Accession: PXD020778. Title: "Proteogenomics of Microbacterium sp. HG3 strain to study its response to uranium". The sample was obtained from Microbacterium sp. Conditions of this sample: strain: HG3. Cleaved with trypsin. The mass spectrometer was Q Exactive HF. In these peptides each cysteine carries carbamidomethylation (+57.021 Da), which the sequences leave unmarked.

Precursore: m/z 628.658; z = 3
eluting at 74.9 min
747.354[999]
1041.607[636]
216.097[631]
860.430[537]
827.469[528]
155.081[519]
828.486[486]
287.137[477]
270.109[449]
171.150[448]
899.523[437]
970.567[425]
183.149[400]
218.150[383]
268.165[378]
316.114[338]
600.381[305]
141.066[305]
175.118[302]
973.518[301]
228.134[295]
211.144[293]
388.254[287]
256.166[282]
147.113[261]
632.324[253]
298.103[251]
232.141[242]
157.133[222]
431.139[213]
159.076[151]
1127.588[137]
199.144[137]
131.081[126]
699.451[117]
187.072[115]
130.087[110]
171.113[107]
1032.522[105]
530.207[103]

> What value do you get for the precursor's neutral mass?
It is 1882.952 Da, since (m/z − 1.00728) × 3 gives that value.

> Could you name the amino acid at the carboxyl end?
K, that is, lysine.

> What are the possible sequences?
GTEEGVAIGPLIDEDAVAK, 99%

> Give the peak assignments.
- 130.087: y1-NH3+
- 131.081: a2+
- 141.066: b2-H2O+
- 147.113: y1+
- 159.076: b2+
- 218.150: y2+
- 228.134: int(GVA)
- 268.165: int(IGP)
- 270.109: b3-H2O+
- 298.103: int(EEG-H2O)
- 316.114: int(EEG)
- 388.254: y4+
- 431.139: int(DEDA)
- 632.324: y6+
- 747.354: y7+
- 860.430: y8+
- 973.518: y9+
- 1127.588: y11+